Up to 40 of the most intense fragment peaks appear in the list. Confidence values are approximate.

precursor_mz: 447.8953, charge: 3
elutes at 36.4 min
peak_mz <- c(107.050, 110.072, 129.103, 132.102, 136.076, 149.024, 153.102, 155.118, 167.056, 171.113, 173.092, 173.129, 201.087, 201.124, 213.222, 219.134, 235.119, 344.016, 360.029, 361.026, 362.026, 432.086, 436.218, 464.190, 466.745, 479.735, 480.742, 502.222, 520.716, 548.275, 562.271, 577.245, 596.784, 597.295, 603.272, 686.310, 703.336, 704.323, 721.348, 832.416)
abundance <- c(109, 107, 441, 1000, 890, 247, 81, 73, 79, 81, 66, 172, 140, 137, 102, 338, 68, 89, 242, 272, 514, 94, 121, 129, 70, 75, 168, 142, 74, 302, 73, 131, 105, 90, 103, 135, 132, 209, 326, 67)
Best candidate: RESETTKGAYSL [very strong, 99%]
Modified residues: none
Elemental formula: C56H92N16O22
Calculated monoisotopic mass: 1340.6572 Da
Precursor mass error: +5.1 ppm
Intensity explained: 45%
Backbone bonds with an ion: 7 of 11
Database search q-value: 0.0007
Measured neutral mass: 1340.664 Da
Ions assigned:
132.102: y1
136.076: Imm-Y
219.134: y2
704.323: b6
480.742: b9(2+)
502.222: b4
201.124: y2-H2O
686.310: b6-H2O
436.218: b8-H2O(2+)
596.784: b11-H2O(2+)
603.272: b5
562.271: b10(2+)
832.416: b7

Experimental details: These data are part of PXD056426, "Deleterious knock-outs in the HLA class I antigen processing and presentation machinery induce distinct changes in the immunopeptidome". The sample was obtained from Homo sapiens. Recorded for this sample: strain: HAP1; material: cultured cells; extract: HLA class I immunopeptides (W6/32 immunoprecipitation). No enzymatic digestion preceded the measurement of these peptides. Which instrument and fragmentation? Q Exactive HF and HCD.